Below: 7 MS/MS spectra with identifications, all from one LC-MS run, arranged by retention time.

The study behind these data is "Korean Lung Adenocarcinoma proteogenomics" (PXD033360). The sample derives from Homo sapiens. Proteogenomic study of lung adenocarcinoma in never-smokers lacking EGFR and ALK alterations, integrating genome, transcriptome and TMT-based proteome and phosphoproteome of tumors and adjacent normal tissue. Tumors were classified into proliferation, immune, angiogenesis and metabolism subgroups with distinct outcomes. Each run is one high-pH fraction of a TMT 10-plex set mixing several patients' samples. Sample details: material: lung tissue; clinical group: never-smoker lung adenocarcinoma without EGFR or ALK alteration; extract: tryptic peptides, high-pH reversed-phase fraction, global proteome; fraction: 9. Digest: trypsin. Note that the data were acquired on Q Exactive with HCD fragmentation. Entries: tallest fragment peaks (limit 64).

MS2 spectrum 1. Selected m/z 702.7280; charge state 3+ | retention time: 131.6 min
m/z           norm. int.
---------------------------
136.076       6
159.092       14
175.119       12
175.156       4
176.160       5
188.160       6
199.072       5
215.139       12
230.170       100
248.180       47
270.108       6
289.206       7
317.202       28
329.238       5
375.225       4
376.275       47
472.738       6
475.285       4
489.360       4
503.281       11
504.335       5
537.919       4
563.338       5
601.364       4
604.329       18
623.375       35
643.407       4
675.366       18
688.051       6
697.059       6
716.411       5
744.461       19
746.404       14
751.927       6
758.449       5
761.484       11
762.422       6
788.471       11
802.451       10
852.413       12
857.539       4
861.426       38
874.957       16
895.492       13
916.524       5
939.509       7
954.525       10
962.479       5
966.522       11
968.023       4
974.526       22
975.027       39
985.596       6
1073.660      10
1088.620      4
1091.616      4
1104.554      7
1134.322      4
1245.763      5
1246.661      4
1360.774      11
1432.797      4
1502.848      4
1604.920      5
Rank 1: [+229.1629]-SWTAADTAAQITQRK[+229.1629] - very strong, 99%
Modified residues: a TMT 6/10/11-plex tag on the N-terminus and a TMT 6/10/11-plex tag on K15
Monoisotopic mass: 2105.1635 Da
Annotation: [(159.092, "imm W"), (215.139, "int IT"), (230.170, "cleaved tag"), (289.206, "a1"), (317.202, "b1"), (376.275, "y1"), (475.285, "a2"), (503.281, "b2"), (604.329, "b3"), (623.375, "y9(2+)"), (643.407, "y3-17"), (675.366, "b4"), (697.059, "precursor-17(3+)"), (716.411, "y11(2+)"), (744.461, "y4-17"), (746.404, "b5"), (751.927, "y12(2+)"), (761.484, "y4"), (802.451, "y13(2+)"), (857.539, "y5-17"), (861.426, "b6"), (895.492, "y14(2+)"), (962.479, "b7"), (985.596, "y6-17"), (1073.660, "y7"), (1104.554, "b9"), (1360.774, "y10"), (1502.848, "y12")]

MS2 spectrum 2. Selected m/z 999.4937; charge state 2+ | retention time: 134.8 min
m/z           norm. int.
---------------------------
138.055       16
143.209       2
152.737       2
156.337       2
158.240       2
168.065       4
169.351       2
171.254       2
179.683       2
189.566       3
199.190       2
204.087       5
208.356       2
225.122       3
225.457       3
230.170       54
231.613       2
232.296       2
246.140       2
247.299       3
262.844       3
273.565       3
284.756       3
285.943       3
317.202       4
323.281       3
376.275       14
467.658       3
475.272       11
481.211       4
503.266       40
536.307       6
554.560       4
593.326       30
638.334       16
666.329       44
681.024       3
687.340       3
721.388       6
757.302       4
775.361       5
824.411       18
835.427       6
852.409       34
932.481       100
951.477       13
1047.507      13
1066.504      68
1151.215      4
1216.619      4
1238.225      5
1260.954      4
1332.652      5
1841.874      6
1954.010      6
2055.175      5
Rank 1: [+229.1629]-SGEYWVDPNQGC[+57.0215]K[+229.1629] - very strong, 99%
Modified residues: a TMT 6/10/11-plex tag on the N-terminus, carbamidomethylation on C12 and a TMT 6/10/11-plex tag on K13
Monoisotopic mass: 1996.9719 Da
Annotation: [(230.170, "cleaved tag"), (317.202, "b1"), (376.275, "y1"), (475.272, "a3"), (503.266, "b3"), (536.307, "y2"), (593.326, "y3"), (638.334, "a4"), (666.329, "b4"), (721.388, "y4"), (824.411, "a5"), (835.427, "y5"), (852.409, "b5"), (932.481, "y6"), (951.477, "b6"), (1047.507, "y7"), (1066.504, "b7"), (1332.652, "y9")]

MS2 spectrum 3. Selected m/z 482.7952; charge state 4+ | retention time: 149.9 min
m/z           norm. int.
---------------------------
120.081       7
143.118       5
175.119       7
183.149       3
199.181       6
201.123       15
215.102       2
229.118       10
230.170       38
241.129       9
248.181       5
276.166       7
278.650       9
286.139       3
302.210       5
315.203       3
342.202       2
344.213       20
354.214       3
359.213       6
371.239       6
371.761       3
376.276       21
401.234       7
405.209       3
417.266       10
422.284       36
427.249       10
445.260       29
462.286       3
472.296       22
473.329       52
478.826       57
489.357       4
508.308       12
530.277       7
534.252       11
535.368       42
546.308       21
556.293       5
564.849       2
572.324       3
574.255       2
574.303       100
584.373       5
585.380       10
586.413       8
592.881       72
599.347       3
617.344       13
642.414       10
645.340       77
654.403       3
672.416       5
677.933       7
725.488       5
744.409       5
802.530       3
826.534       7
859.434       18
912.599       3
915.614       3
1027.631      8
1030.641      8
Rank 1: [+229.1629]-NTEAVDLITRLPK[+229.1629] - very strong, 99%
Modified residues: a TMT 6/10/11-plex tag on the N-terminus and a TMT 6/10/11-plex tag on K13
Monoisotopic mass: 1927.1508 Da
Annotation: [(201.123, "int DL-28"), (215.102, "int VD"), (229.118, "int DL"), (230.170, "cleaved tag"), (286.139, "int AVD"), (342.202, "int DLI"), (344.213, "b1"), (371.239, "int ITR"), (371.761, "y4(2+)"), (376.276, "y1"), (417.266, "a2"), (422.284, "y5(2+)"), (427.249, "b2-18"), (445.260, "b2"), (473.329, "y2"), (478.826, "y6(2+)"), (535.368, "y7(2+)"), (546.308, "a3"), (556.293, "b3-18"), (574.303, "b3"), (584.373, "y8-17(2+)"), (586.413, "y3"), (592.881, "y8(2+)"), (617.344, "a4"), (642.414, "y9(2+)"), (645.340, "b4"), (677.933, "y10(2+)"), (725.488, "y4-17"), (744.409, "b5"), (826.534, "y5-17"), (859.434, "b6")]

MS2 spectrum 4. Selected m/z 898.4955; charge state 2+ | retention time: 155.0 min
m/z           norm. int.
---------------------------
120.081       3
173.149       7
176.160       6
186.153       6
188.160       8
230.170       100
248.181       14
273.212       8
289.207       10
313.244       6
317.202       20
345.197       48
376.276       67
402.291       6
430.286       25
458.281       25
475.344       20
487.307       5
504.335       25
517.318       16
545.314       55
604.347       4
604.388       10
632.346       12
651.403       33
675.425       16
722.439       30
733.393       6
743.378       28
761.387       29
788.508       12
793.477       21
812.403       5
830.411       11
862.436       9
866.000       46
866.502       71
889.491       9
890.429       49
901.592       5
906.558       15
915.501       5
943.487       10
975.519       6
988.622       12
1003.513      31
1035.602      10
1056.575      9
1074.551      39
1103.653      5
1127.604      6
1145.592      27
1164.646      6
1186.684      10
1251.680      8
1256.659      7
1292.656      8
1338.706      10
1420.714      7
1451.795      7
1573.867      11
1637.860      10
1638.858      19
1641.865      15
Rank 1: [+229.1629]-DLSSEELAAFQK[+229.1629] - very strong, 99%
Modified residues: a TMT 6/10/11-plex tag on the N-terminus and a TMT 6/10/11-plex tag on K12
Monoisotopic mass: 1794.9769 Da
Annotation: [(120.081, "imm F"), (230.170, "cleaved tag"), (317.202, "a1"), (345.197, "b1"), (376.276, "y1"), (430.286, "a2"), (458.281, "b2"), (487.307, "y2-17"), (504.335, "y2"), (517.318, "a3"), (545.314, "b3"), (604.347, "a4"), (632.346, "b4"), (651.403, "y3"), (722.439, "y4"), (733.393, "a5"), (743.378, "b5-18"), (761.387, "b5"), (793.477, "y5"), (862.436, "a6"), (889.491, "precursor-18(2+)"), (890.429, "b6"), (906.558, "y6"), (975.519, "a7"), (1003.513, "b7"), (1035.602, "y7"), (1074.551, "b8"), (1145.592, "b9"), (1164.646, "y8"), (1251.680, "y9"), (1292.656, "b10"), (1338.706, "y10"), (1420.714, "b11"), (1451.795, "y11")]
Apparently also in the isolation window: [+229.1629]-SLDM[+15.9949]DSIIAEVK[+229.1629] (2+, m/z 898.00): y2 475.344, y3 604.388, y4 675.425, y5 788.508, y6 901.592, y7 988.622, y8 1103.653

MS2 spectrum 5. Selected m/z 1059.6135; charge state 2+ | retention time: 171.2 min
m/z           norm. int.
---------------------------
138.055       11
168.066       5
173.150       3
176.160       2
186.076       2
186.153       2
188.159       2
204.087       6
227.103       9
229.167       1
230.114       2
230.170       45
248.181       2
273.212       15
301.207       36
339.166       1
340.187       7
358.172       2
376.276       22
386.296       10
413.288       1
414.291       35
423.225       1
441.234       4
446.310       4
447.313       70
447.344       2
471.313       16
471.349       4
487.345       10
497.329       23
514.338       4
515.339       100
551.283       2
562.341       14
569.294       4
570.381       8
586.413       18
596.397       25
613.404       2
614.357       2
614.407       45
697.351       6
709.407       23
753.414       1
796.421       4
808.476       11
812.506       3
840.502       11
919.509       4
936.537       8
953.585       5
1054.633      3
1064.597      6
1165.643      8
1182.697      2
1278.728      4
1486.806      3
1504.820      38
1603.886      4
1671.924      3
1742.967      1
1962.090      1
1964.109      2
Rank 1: [+229.1629]-ALTVPELTQQVFDAK[+229.1629] - very strong, 99%
Modified residues: a TMT 6/10/11-plex tag on the N-terminus and a TMT 6/10/11-plex tag on K15
Monoisotopic mass: 2117.2138 Da
Annotation: [(227.103, "int PE"), (230.114, "int TQ"), (230.170, "cleaved tag"), (273.212, "a1"), (301.207, "b1"), (340.187, "int PEL"), (358.172, "int TQQ"), (376.276, "y1"), (386.296, "a2"), (414.291, "b2"), (441.234, "int PELT"), (447.313, "y2"), (487.345, "a3"), (497.329, "b3-18"), (515.339, "b3"), (562.341, "y3"), (569.294, "int PELTQ"), (586.413, "a4"), (596.397, "b4-18"), (614.407, "b4"), (697.351, "int PELTQQ"), (709.407, "y4"), (808.476, "y5"), (812.506, "a6"), (840.502, "b6"), (919.509, "y6-17"), (936.537, "y6"), (953.585, "b7"), (1054.633, "b8"), (1064.597, "y7"), (1165.643, "y8"), (1182.697, "b9"), (1278.728, "y9"), (1486.806, "y11-18"), (1504.820, "y11"), (1603.886, "y12"), (1671.924, "b13"), (1742.967, "b14")]

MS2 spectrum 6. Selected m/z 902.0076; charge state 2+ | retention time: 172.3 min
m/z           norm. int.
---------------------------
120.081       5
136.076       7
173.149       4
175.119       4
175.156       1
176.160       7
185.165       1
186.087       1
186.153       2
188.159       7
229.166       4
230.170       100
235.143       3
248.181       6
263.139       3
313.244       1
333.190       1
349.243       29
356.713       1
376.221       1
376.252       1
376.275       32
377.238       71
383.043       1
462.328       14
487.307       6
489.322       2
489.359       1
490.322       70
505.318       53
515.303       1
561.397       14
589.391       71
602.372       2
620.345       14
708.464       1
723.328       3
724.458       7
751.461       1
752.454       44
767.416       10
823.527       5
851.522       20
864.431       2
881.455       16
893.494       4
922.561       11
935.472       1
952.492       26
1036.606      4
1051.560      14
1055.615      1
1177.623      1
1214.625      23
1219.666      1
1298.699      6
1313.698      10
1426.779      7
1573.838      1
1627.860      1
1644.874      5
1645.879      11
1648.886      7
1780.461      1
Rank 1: [+229.1629]-FLVYVANFDEK[+229.1629] - very strong, 99%
Modified residues: a TMT 6/10/11-plex tag on the N-terminus and a TMT 6/10/11-plex tag on K11
Monoisotopic mass: 1802.0020 Da
Annotation: [(120.081, "imm F"), (136.076, "imm Y"), (186.087, "int AN"), (230.170, "cleaved tag"), (235.143, "int VY-28"), (263.139, "int VY"), (349.243, "a1"), (376.221, "int LVY"), (376.275, "y1"), (377.238, "b1"), (462.328, "a2"), (487.307, "y2-18"), (490.322, "b2"), (505.318, "y2"), (561.397, "a3"), (589.391, "b3"), (620.345, "y3"), (724.458, "a4"), (752.454, "b4"), (767.416, "y4"), (823.527, "a5"), (851.522, "b5"), (864.431, "y5-17"), (881.455, "y5"), (893.494, "precursor-17(2+)"), (922.561, "b6"), (935.472, "y6-17"), (952.492, "y6"), (1036.606, "b7"), (1051.560, "y7"), (1214.625, "y8"), (1298.699, "b9"), (1313.698, "y9"), (1426.779, "y10")]

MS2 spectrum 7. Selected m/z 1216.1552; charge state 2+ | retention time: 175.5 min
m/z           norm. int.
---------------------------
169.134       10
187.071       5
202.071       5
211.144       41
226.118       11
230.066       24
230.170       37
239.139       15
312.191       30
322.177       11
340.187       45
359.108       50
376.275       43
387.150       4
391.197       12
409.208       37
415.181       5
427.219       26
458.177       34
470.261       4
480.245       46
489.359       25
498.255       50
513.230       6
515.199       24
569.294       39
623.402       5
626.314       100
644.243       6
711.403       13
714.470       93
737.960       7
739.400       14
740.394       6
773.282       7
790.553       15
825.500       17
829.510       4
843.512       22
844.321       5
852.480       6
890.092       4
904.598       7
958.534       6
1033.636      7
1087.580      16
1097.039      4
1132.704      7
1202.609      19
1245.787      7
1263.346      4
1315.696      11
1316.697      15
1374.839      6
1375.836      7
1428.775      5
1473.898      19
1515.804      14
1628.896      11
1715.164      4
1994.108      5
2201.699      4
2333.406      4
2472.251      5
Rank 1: [+42.0106]-M[+15.9949]ITSAAGIISLLDEDEPQLK[+229.1629] - strong, 90%
Modified residues: acetylation on the N-terminus, oxidation on M1 and a TMT 6/10/11-plex tag on K20
Monoisotopic mass: 2430.2766 Da
Annotation: [(230.170, "cleaved tag"), (239.139, "b2-64"), (340.187, "b3-64"), (376.275, "y1"), (427.219, "b4-64"), (489.359, "y2"), (498.255, "b5-64"), (569.294, "b6-64"), (626.314, "b7-64"), (714.470, "y4"), (739.400, "b8-64"), (825.500, "y5-18"), (843.512, "y5"), (852.480, "b9-64"), (958.534, "y6"), (1087.580, "y7"), (1202.609, "y8"), (1315.696, "y9"), (1316.697, "y9 isotope"), (1428.775, "y10"), (1515.804, "y11"), (1628.896, "y12")]